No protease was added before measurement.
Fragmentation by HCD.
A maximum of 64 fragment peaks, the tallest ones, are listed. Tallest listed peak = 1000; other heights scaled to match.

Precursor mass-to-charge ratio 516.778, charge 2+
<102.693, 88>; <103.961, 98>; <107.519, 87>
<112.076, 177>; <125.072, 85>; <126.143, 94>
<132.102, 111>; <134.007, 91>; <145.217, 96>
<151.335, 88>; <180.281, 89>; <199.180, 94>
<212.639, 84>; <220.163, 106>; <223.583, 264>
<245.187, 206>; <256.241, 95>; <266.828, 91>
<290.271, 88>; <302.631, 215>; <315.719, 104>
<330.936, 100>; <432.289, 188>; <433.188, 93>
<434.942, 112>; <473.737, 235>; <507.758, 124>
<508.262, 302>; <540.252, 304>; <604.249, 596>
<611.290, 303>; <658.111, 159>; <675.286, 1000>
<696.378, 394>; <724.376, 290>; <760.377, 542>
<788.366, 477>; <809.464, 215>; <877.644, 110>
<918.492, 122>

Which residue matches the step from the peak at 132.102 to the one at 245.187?
A gap of 113.085 fits leucine or isoleucine (L/I), residue mass 113.084.

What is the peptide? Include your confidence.
NRM(+15.99)ADAIIL
Probability correct: 98%

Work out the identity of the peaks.
132.102: y1; 245.187: y2; 302.631: b5^2; 508.262: parent-NH3^2; 540.252: b5-CH4SO; 604.249: b5; 611.290: b6-CH4SO; 675.286: b6; 724.376: b7-CH4SO; 760.377: a7; 788.366: b7; 918.492: y8

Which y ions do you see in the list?
y1, y2 and y8.

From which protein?
Protein transport protein Sec31A (SEC31A, O94979), residues 593 to 601.